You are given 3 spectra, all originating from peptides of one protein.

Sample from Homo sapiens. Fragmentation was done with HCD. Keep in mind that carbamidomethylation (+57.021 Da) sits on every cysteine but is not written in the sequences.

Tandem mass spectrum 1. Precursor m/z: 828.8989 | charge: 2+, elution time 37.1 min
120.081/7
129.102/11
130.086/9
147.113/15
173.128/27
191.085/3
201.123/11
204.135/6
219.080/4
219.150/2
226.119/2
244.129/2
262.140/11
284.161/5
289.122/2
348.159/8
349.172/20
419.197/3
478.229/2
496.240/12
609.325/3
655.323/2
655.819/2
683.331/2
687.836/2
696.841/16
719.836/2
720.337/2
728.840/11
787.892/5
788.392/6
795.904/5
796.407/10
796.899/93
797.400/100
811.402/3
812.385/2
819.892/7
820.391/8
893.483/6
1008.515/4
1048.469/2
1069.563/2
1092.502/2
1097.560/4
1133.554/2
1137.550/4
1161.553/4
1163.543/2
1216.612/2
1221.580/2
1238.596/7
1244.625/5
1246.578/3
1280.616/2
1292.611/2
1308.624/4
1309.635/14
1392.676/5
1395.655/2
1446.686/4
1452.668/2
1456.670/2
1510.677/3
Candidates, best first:
1) SIM[Oxidation]ATEDRQLFSDK: 0.99
Peak assignments: 120.081 [imm(F)]; 129.102 [y1-H2O]; 130.086 [y1-NH3]; 147.113 [y1]; 173.128 [a2]; 191.085 [int(M[Oxidation]A-CO)]; 201.123 [b2]; 219.080 [int(M[Oxidation]A)]; 244.129 [y2-H2O]; 262.140 [y2]; 284.161 [b3-CH4SO]; 348.159 [b3]; 349.172 [y3]; 419.197 [b4]; 478.229 [y4-H2O]; 496.240 [y4]; 609.325 [y5]; 655.323 [y11 2+]; 696.841 [y12-CH4SO 2+]; 719.836 [y12-H2O 2+]; 720.337 [y12-H2O 2+ M+1]; 728.840 [y12 2+]; 796.899 [prec-CH4SO 2+]; 797.400 [prec-CH4SO 2+ M+1]; 819.892 [prec-H2O 2+]; 820.391 [prec-NH3 2+]; 893.483 [y7]; 1008.515 [y8]; 1048.469 [b9]; 1097.560 [b10-CH4SO]; 1133.554 [a10]; 1137.550 [y9]; 1161.553 [b10]; 1221.580 [y10-NH3]; 1238.596 [y10]; 1244.625 [b11-CH4SO]; 1292.611 [y11-NH3]; 1308.624 [b11]; 1309.635 [y11]; 1392.676 [y12-CH4SO]; 1395.655 [b12]; 1446.686 [b13-CH4SO]; 1456.670 [y12]; 1510.677 [b13]

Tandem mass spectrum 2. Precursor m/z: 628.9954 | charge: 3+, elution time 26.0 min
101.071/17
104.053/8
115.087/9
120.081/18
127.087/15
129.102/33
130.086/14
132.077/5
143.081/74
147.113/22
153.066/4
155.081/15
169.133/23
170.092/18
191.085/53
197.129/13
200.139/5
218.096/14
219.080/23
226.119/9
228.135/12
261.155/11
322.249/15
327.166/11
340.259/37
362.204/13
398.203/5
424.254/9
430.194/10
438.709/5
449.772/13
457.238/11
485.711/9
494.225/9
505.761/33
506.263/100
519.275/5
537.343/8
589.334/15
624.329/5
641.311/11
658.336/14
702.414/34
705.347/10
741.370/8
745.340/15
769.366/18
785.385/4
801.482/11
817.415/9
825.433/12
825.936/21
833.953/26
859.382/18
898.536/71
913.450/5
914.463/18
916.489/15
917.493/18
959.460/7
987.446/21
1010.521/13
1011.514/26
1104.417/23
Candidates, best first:
1) SMANRGQNQPVLNITNK: 0.99
Peak assignments: 101.071 [imm(Q)]; 104.053 [imm(M)]; 129.102 [y1-H2O]; 130.086 [y1-NH3]; 147.113 [y1]; 191.085 [a2]; 219.080 [b2]; 261.155 [y2]; 362.204 [y3]; 424.254 [int(PVLN)]; 430.194 [b8 2+]; 449.772 [y8 2+]; 485.711 [b9-NH3 2+]; 494.225 [b9 2+]; 537.343 [int(PVLNI)]; 589.334 [y5]; 702.414 [y6]; 745.340 [b7]; 801.482 [y7]; 825.433 [y15-NH3 2+]; 825.936 [y15-NH3 2+ M+1]; 833.953 [y15 2+]; 859.382 [b8]; 898.536 [y8]; 987.446 [b9]

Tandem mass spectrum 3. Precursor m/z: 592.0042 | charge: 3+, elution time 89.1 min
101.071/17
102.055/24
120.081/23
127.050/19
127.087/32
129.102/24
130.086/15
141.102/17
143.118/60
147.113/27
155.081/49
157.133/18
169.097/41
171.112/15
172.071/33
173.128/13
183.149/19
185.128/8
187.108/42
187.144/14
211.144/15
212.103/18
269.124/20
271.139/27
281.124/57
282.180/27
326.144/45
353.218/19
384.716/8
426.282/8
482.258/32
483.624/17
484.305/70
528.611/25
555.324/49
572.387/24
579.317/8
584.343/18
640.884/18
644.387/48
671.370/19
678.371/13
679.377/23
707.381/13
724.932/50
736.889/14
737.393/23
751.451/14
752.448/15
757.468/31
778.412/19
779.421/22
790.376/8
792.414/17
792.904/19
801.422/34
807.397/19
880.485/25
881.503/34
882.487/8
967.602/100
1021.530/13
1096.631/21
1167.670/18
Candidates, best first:
1) GPGNPALAEPLIQNVRK: 0.99
Peak assignments: 101.071 [imm(Q)]; 102.055 [imm(E)]; 127.087 [a2]; 129.102 [y1-H2O]; 130.086 [y1-NH3]; 147.113 [y1]; 155.081 [b2]; 212.103 [b3]; 269.124 [int(PGN)]; 282.180 [int(PAL)]; 326.144 [b4]; 353.218 [int(PALA)]; 482.258 [int(PALAE)]; 484.305 [y8 2+]; 584.343 [y10 2+]; 640.884 [y11 2+]; 644.387 [y5]; 724.932 [y13 2+]; 757.468 [y6]; 790.376 [b9-NH3]; 807.397 [b9]; 967.602 [y8]; 1096.631 [y9]; 1167.670 [y10]

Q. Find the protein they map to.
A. Carbamoyl-phosphate synthase [ammonia], mitochondrial (CPS1, P31327).

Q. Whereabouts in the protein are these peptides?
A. GPGNPALAEPLIQNVRK (264-280), SMANRGQNQPVLNITNK (312-328), SIMATEDRQLFSDK (540-553).

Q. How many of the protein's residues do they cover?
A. 3% of the protein: 48 of 1500 residues.